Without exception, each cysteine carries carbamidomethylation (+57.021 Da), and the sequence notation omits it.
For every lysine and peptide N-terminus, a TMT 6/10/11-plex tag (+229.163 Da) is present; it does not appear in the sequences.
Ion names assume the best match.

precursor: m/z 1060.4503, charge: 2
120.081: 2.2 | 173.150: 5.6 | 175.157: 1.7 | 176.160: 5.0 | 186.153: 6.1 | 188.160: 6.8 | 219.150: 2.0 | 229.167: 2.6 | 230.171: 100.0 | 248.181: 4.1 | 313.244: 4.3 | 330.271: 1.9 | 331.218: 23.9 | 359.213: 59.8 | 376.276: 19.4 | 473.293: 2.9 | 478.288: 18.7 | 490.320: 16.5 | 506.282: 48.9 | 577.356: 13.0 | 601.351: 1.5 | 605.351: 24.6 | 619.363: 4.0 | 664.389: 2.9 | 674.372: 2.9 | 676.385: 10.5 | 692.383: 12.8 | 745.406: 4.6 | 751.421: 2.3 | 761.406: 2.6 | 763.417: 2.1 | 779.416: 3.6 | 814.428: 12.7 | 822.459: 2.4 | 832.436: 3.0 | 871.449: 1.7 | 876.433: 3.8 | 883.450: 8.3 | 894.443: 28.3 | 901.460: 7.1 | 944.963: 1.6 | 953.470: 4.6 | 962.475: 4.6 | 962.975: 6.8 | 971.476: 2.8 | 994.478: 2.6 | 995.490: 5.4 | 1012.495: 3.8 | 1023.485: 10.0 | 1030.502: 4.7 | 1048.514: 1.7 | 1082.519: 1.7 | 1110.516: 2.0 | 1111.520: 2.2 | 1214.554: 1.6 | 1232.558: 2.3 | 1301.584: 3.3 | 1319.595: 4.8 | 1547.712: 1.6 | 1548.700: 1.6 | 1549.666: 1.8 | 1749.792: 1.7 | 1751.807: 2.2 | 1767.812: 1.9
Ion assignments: 376.28 -> y1+ +K, 490.32 -> y2+ +N, 619.36 -> y3+ +E, 676.39 -> y4+ +G, 763.42 -> y5+ +S, 359.21 -> b1+ +E, 506.28 -> b2+ +F, 605.35 -> b3+ +V, 692.38 -> b4+ +S, 779.42 -> b5+ +S, 894.44 -> b6+ +D, 1023.49 -> b7+ +E, 473.29 -> y2-NH3+, 601.35 -> y3-H2O+, 745.41 -> y5-H2O+, 832.44 -> y6-H3PO4+, 674.37 -> b4-H2O+, 761.41 -> b5-H2O+, 876.43 -> b6-H2O+, 331.22 -> a1+, 478.29 -> a2+, 577.36 -> a3+, 664.39 -> a4+, 751.42 -> a5+, 995.49 -> a7+, 120.08 -> imm(F), 230.17 -> intact tag
Potential peptides:
1) EFVSSDES[Phospho]S[Phospho]SGENK (confidence 65%)
2) EFVSSDES[Phospho]SS[Phospho]GENK (confidence 15%)
3) EFVSSDESS[Phospho]S[Phospho]GENK (confidence 10%)
Protein match: FACT complex subunit SSRP1 (Ssrp1, Q08943) | Position in protein: 664-677

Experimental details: The sample derives from Mus musculus. Sample conditions: strain: C57BL/6J; material: pancreatic islets.